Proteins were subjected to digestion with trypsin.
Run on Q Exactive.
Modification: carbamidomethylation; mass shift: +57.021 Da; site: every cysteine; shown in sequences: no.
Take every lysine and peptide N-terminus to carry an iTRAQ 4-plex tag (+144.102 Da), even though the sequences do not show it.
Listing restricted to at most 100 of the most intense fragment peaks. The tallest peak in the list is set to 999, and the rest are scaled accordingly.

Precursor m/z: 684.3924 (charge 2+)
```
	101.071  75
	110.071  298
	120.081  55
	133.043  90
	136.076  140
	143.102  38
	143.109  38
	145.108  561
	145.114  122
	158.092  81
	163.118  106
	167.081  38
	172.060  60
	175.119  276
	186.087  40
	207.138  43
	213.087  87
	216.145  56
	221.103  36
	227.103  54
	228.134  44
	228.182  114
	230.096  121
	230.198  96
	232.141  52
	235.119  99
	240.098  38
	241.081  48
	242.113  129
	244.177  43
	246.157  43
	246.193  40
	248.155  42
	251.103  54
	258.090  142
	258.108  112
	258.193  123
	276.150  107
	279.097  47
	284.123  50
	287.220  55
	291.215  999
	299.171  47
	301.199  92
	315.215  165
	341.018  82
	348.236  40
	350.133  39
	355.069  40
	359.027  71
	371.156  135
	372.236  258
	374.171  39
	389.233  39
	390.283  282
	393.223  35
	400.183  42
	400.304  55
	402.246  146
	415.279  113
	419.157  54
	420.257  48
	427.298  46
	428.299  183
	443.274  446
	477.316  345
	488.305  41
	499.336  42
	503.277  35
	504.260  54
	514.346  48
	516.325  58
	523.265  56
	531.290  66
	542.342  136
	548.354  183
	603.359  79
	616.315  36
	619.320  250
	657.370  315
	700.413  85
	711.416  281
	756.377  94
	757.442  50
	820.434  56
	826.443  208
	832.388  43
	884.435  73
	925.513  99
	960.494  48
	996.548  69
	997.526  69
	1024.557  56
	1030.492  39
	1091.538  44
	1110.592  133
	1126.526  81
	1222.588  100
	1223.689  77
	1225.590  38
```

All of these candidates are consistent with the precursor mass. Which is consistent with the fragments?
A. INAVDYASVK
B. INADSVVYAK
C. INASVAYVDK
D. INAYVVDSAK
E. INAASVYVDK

Selected: A, INAVDYASVK.

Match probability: 99%
Fragment ions: 136.08 = Y immonium, 145.11 = cleaved tag, 230.20 = a1, 258.19 = b1, 291.22 = y1, 350.13 = internal DYA, 372.24 = b2, 390.28 = y2, 400.18 = internal NAVD, 415.28 = a3, 443.27 = b3, 477.32 = y3, 514.35 = a4, 542.34 = b4, 548.35 = y4, 657.37 = b5, 711.42 = y5, 820.43 = b6, 826.44 = y6, 925.51 = y7, 960.49 = b8-18, 996.55 = y8, 1110.59 = y9